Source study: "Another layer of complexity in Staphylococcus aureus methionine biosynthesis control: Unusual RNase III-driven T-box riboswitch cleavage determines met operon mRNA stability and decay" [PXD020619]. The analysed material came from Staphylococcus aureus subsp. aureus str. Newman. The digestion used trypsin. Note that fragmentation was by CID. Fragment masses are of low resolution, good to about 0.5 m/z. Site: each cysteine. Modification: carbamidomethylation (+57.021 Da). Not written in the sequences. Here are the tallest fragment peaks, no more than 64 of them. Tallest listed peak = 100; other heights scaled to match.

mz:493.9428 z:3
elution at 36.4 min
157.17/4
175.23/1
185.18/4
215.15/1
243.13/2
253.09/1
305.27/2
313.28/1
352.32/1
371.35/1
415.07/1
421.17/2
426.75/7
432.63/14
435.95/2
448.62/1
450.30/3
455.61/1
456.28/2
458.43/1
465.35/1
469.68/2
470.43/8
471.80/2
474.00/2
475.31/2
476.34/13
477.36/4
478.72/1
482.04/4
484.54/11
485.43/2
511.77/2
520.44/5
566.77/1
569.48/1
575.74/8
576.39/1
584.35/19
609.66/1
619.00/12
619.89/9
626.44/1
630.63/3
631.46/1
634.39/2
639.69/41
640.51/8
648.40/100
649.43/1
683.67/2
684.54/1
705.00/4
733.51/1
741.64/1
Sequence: ALQQQGLTADK[Label:13C(6)15N(2)]YK[Label:13C(6)15N(2)]
Est. probability: 99%
Chemical formula: C52[13C]12H106N14[15N]4O21; Share of listed intensity explained: 62%; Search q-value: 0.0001; Protein match: Foldase protein PrsA (prsA, A6QI23); Residues: 101-113; Observed mass: 1478.807 Da; Order taken from the database: Q5-K13
Peak annotations: y9++ 520.44, y10++ +Q 584.35, y11++ +Q 648.40, y11+++ 432.63, y12++ +L 705.00, y12+++ 470.43, b2 +AL 185.18, y10-H2O++ or y10-NH3++ 575.74, y11-H2O++ or y11-NH3++ 639.69